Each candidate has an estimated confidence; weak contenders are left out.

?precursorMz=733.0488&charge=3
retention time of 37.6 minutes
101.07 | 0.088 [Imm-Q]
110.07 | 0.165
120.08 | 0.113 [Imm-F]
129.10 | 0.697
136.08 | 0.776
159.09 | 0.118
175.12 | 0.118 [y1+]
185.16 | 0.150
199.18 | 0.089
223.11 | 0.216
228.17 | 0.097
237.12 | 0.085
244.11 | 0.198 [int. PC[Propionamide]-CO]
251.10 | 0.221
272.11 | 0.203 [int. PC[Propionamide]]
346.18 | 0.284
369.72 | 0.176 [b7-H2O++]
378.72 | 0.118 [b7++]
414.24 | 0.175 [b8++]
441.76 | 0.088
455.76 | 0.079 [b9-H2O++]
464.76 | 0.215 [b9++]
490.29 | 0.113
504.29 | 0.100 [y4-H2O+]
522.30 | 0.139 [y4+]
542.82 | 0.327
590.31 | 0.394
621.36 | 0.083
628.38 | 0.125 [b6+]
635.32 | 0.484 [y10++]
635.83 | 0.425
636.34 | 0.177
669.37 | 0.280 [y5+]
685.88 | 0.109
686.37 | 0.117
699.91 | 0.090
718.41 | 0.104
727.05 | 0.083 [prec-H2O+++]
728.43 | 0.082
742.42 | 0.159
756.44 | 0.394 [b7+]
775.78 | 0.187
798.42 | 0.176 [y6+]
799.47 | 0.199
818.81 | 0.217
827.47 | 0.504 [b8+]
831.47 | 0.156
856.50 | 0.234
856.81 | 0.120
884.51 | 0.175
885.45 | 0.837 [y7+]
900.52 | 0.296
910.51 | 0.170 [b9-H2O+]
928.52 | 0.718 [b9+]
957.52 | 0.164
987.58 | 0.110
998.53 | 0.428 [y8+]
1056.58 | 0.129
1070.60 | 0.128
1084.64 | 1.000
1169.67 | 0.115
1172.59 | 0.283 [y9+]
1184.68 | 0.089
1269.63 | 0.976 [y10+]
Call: LRITGSQATPC[Propionamide]ISEFSLFR [highly likely]
PTMs: propionamide on C11 | Molecular formula: C97H157N27O29S | Monoisotopic mass: 2196.1361 Da | Intensity explained: 46% | Backbone bonds with an ion: 11 of 18 | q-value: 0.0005 | Taxon: Akkermansia muciniphila | Order not shown by the fragments: L1-S6, S16-F18

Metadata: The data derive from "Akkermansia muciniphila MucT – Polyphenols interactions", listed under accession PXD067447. Sample source (organism): Akkermansia muciniphila ATCC BAA-835. The sample: strain: MucT (ATCC BAA-835); material: cells; medium: basal medium; treatment: vehicle control; time: 21 h. The protein sample was treated with trypsin for digestion. For these measurements the instrument was Orbitrap Exploris 480 and fragmentation was done by HCD.